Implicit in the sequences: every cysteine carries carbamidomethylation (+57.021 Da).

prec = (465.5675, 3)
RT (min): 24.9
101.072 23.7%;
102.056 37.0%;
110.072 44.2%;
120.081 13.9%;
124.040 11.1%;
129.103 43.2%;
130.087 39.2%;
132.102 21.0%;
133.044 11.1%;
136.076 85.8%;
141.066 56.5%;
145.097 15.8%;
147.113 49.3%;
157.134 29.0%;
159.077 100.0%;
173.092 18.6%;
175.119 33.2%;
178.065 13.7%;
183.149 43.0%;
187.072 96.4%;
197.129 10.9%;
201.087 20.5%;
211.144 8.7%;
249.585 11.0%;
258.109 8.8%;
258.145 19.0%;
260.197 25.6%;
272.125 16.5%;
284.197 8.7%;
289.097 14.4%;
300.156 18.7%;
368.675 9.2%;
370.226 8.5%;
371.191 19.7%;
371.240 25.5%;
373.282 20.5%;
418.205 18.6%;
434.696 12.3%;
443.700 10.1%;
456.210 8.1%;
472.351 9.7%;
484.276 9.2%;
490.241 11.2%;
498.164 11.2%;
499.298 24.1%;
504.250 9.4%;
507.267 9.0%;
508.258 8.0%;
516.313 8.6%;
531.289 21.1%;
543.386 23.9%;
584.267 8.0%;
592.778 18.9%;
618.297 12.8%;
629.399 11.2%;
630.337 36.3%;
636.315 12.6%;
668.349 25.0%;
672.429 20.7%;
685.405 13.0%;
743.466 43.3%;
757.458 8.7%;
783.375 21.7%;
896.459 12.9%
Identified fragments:
y1+ +R: 175.12
y3+ +NE: 418.21
y4+ +I: 531.29
y5+ +H: 668.35
y6+ +D: 783.38
y7+ +I: 896.46
y9++ +CQ: 592.78
b2+ +PL: 211.14
y8-NH3++: 504.25
y9-NH3++: 584.27
a2+: 183.15
Imm-Q: 101.07
Imm-E: 102.06
Imm-H: 110.07
Imm-C(cam): 133.04
Call: PLCQIDHINER - firm, 99%
Mods: only the fixed ones | Chemical formula: C58H95N19O19S | Share of listed intensity explained: 23% | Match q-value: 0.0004 | Measured neutral mass: 1393.681 Da | Residues the ladder does not order: P1-L2, C3-Q4, N9-E10

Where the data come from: Peptides were generated by digestion with trypsin. The fragments were produced by HCD.